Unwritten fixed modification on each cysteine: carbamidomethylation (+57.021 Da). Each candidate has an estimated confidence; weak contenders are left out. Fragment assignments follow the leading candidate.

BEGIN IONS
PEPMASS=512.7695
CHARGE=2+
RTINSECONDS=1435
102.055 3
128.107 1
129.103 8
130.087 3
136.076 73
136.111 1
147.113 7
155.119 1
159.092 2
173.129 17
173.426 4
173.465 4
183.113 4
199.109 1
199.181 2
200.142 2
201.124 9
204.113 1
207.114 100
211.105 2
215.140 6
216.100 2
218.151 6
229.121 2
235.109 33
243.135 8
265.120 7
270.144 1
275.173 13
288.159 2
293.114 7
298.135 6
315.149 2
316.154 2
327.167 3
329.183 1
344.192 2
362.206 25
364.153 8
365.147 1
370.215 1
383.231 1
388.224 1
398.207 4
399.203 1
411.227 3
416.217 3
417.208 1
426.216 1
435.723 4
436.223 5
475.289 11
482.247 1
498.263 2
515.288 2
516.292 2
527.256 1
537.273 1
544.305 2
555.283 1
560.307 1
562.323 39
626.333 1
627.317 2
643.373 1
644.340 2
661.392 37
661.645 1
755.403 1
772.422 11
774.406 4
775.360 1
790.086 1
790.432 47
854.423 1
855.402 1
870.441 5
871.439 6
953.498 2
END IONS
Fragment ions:
  147.113 y(1)
  218.151 y(2)
  275.173 y(3)
  362.206 y(4)
  475.289 y(5)
  562.323 y(6)
  661.392 y(7)
  790.432 y(8)
  953.498 y(9)
  235.109 b(2)
  364.153 b(3)
  129.103 y(1)-H2O
  130.087 y(1)-NH3
  200.142 y(2)-H2O
  201.124 y(2)-NH3
  344.192 y(4)-H2O
  772.422 y(8)-H2O
  207.114 a(2)
  216.100 internal-SGA
  229.121 internal-EV
  265.120 internal-YE-CO
  270.144 internal-SLS-H2O
  288.159 internal-SLS
  293.114 internal-YE
  316.154 internal-EVS
  329.183 internal-LSGA
  102.055 immonium E
  136.076 immonium Y
Possible sequences:
1) AYEVSLSGAK (99%)
Formula: C45H73N11O16; Share of listed intensity explained: 77%; Source protein: Phosphate acetyltransferase (pta, D5RD20); Residues: 58-67; Measured neutral mass: 1023.524 Da

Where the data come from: This sample is of Fusobacterium nucleatum subsp. nucleatum ATCC 23726 origin. Sample details: strain: ATCC 23726. Proteins were proteolysed with trypsin. Fragment spectra were generated by HCD and measured on Orbitrap Fusion.